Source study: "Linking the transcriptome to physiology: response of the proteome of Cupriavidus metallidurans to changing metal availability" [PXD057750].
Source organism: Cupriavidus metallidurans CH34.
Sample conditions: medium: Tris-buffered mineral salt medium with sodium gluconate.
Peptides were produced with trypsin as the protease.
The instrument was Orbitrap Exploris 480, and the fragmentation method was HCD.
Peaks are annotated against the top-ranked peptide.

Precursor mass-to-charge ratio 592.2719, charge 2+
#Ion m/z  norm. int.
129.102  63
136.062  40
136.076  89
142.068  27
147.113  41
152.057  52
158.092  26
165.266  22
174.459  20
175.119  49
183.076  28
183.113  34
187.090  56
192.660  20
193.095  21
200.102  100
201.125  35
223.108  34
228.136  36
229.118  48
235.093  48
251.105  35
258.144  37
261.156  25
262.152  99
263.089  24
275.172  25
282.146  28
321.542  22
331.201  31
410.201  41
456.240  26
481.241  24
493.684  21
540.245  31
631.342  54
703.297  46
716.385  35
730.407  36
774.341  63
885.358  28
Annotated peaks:
y1 175.119
y2 262.152
y4 540.245
y5 703.297
y6 774.341
b3 282.146
b4 410.201
b5 481.241
y1-NH3 158.092
b2-H2O 193.095
a2 183.113
Y immonium 136.076
Proposed peptide: (pyro)-QVAQAYYDSR (prob. 99%)
PTMs: cyclisation to pyroglutamate on the N-terminus; Chemical formula: C52H74N14O18; Calculated monoisotopic mass: 1182.5306 Da; Bonds covered: 6 of 9; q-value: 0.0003; Protein match: Glycine--tRNA ligase alpha subunit (glyQ, Q1LR92)